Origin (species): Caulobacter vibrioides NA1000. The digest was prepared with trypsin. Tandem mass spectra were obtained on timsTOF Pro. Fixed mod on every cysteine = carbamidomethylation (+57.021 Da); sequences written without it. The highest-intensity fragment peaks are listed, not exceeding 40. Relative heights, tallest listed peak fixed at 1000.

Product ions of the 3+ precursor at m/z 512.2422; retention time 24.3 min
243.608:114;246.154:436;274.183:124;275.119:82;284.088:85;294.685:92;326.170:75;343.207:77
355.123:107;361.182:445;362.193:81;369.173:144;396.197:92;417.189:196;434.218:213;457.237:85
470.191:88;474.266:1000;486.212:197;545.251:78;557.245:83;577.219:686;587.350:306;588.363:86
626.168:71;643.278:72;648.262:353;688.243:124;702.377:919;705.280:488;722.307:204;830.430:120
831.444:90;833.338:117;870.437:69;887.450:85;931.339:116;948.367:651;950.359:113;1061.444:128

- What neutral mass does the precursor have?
  Subtract 1.00728 from the m/z and multiply the result by 3: 1533.705 Da.

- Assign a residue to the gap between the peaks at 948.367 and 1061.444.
  The two peaks differ by 113.077; this matches leucine or isoleucine (L/I), residue mass 113.084.

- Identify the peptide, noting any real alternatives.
  - KGACCAGQDILDAR (firm, 99%)

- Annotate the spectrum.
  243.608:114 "?";246.154:436 "y2";274.183:124 "?";275.119:82 "?";284.088:85 "?";294.685:92 "?";326.170:75 "?";343.207:77 "?"
355.123:107 "?";361.182:445 "y3";362.193:81 "?";369.173:144 "?";396.197:92 "?";417.189:196 "b4";434.218:213 "?";457.237:85 "y4-17"
470.191:88 "?";474.266:1000 "y4";486.212:197 "?";545.251:78 "?";557.245:83 "?";577.219:686 "b5";587.350:306 "y5";588.363:86 "?"
626.168:71 "?";643.278:72 "?";648.262:353 "b6";688.243:124 "b7-17";702.377:919 "y6";705.280:488 "b7";722.307:204 "?";830.430:120 "y7"
831.444:90 "?";833.338:117 "b8";870.437:69 "y8-17";887.450:85 "y8";931.339:116 "b9-17";948.367:651 "b9";950.359:113 "?";1061.444:128 "b10"

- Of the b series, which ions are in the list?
  b4, b5, b6, b7, b8, b9 and b10.

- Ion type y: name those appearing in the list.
  y2, y3, y4, y5, y6, y7 and y8.

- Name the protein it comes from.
  tRNA-specific 2-thiouridylase MnmA (mnmA, P58074), residues 54 to 67.

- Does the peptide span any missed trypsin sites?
  The number of missed sites is 1: after K1.